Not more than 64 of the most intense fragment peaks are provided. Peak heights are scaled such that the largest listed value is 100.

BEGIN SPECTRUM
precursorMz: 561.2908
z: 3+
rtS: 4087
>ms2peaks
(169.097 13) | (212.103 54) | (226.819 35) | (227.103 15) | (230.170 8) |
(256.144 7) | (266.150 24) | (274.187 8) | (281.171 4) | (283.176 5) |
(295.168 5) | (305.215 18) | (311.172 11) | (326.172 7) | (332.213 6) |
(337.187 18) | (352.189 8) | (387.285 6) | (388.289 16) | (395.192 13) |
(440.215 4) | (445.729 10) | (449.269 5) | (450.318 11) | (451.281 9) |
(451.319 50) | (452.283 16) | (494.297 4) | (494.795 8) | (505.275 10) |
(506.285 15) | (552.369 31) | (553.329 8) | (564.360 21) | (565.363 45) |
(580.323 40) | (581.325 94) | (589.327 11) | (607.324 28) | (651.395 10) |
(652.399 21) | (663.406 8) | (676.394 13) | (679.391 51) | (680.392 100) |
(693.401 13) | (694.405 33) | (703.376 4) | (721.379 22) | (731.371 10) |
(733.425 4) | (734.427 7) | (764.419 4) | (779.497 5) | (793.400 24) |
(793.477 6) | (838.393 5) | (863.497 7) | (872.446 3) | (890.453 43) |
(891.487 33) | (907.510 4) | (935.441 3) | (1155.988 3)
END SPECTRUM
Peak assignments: y2 (274.187) | y5 (607.324) | y6 (793.400) | y7 (890.453) | y7^2+ (445.729) | b2 (449.269) | b3 (506.285) | b5 (721.379) | b4-18 (589.327) | b5-18 (703.376) | b7-17 (872.446) | cleaved tag (305.215)
Proposed peptides:
* (tmtpro)-GSGTNAPWGFEVR: 0.99
Modified residues: a TMTpro tag on the N-terminus
Formula: C69[13C]7H113N19[15N]2O22
Precursor mass error: -2.3 ppm
Explained intensity: 17%
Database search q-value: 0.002
Neutral mass: 1680.851 Da
Order taken from the database: G1-S2, T4-N5, G9-E11, V12-R13

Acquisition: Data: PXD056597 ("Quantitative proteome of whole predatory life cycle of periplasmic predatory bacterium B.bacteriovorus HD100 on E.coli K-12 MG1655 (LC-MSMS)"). Sample origin: Bdellovibrio bacteriovorus HD100. The sample: strain: HD100 and K-12 MG1655; material: cell pellet; genotype: wild type; medium: Ca/HEPES buffer. Peptides were generated by digestion with trypsin. Note that the instrument was Orbitrap Fusion Lumos.